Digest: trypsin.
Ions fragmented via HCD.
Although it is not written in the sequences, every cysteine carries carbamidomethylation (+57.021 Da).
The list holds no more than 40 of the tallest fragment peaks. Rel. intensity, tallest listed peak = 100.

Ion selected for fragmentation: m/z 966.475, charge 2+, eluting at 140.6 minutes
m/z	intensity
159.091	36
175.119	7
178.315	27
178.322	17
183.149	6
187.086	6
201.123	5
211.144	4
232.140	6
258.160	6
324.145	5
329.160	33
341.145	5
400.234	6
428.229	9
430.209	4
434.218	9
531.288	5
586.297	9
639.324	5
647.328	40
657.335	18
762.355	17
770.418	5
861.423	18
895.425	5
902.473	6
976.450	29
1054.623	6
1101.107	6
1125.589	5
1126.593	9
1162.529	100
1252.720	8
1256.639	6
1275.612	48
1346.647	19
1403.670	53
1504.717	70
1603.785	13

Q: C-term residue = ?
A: That is arginine (R).

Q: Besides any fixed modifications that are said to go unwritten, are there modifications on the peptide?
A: Negative.

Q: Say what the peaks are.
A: 159.091: imm. W, 175.119: y1, 201.123: internal VT, 232.140: y2, 329.160: b3, 400.234: a4, 428.229: b4, 434.218: y4, 586.297: b6, 639.324: b7-H2O, 647.328: y7, 657.335: b7, 762.355: y8, 770.418: b8, 861.423: y9, 976.450: y10, 1162.529: y11, 1275.612: y12, 1346.647: y13, 1403.670: y14, 1504.717: y15, 1603.785: y16

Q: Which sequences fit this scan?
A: AAWVTGAIWDVDGGVMAGR
Certainty: almost certain, 99%

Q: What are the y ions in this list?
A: y1, y2, y4, y7, y8, y9, y10, y11, y12, y13, y14, y15 and y16.

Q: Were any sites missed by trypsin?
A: No site was missed.